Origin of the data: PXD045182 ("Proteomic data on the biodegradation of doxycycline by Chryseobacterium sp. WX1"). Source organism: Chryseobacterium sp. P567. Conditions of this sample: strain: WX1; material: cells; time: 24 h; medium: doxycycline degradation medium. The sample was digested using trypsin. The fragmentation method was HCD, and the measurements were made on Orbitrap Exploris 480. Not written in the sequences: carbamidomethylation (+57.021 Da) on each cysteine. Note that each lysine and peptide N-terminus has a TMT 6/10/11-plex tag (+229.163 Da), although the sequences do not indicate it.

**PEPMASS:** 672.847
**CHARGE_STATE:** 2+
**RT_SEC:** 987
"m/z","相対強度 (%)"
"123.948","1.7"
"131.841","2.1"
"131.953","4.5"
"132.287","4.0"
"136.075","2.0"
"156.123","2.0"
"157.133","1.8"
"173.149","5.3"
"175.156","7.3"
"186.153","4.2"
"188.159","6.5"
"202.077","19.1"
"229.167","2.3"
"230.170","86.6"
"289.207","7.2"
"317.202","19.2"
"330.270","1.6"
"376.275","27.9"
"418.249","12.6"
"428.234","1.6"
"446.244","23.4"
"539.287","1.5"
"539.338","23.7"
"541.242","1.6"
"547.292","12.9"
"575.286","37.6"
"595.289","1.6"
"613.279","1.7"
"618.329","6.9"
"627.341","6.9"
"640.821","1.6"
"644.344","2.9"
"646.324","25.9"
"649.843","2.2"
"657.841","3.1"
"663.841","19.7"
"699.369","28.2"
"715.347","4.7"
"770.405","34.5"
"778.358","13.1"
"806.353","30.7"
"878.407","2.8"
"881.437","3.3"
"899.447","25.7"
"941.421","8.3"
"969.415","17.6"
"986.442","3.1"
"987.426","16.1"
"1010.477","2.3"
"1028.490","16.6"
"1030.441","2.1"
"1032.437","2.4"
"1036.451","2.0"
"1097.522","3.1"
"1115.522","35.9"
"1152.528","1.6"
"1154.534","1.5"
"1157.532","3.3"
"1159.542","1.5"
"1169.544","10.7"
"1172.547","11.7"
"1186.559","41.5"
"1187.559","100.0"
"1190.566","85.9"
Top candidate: SEEACYK
P(correct): 0.99
PTMs: only the fixed ones
Theoretical neutral mass: 1343.6797 Da
Matched intensity: 54%
Bond coverage: 6 of 6
Neutral mass: 1343.679 Da
Residues whose order the peaks leave open: none
Explained peaks: 136.075: imm(Y); 230.170: intact tag; 289.207: a_1; 317.202: b_1; 376.275: y_1; 418.249: a_2; 428.234: b_2-H2O; 446.244: b_2; 539.338: y_2; 547.292: a_3; 575.286: b_3; 618.329: a_4; 646.324: b_4; 663.841: p-H2O++; 699.369: y_3; 770.405: y_4; 778.358: a_5; 806.353: b_5; 881.437: y_5-H2O; 899.447: y_5; 941.421: a_6; 969.415: b_6; 1010.477: y_6-H2O; 1028.490: y_6